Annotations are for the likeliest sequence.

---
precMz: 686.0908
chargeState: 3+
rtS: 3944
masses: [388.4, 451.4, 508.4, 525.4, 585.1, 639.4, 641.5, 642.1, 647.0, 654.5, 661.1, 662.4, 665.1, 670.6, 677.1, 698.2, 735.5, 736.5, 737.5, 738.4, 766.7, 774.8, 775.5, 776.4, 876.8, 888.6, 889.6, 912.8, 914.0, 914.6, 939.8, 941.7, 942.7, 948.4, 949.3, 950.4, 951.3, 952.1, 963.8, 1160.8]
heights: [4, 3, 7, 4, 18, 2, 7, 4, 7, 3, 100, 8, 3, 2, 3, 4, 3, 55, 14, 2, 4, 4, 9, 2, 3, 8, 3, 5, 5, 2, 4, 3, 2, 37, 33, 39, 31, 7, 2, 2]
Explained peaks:
ion	m/z
y1 +K[TMTpro]	451.4
y2 +G	508.4
y3 +M	639.4
y4 +P	736.5
y5++ +K[TMTpro]	585.1
y6++ +L	641.5
y7++ +L	698.2
b2 +[TMTpro]-GY	525.4
b3 +H	662.4
b4 +L	775.5
b4++	388.4
b5 +L	888.6
b6++ +K[TMTpro]	661.1
y4 13C	737.5
b4 13C	776.4
b5 13C	889.6
Best candidate: [TMTpro]-GYHLLK[TMTpro]PMGK[TMTpro]
Match probability: 0.99
Modified residues: a TMTpro tag on the N-terminus, a TMTpro tag on K6 and a TMTpro tag on K10
Chemical formula: C77[13C]21H161N17[15N]6O21S
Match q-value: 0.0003
Source protein: Synaptic vesicle membrane protein VAT-1 homolog (Vat1, Q3MIE4)
Residues: 283-292
Organism: Rattus norvegicus
Order not shown by the fragments: G1-Y2

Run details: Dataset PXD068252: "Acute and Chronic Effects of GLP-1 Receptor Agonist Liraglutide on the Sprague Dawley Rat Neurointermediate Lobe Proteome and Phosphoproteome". This one is from Rattus norvegicus. Conditions of this sample: material: neurointermediate lobe of pituitary; strain: Sprague Dawley; fraction: 12. Peptides were generated by digestion with trypsin. Instrument: Orbitrap Fusion Lumos, CID. Fragments were measured at unit resolution, so match them within 0.5 m/z.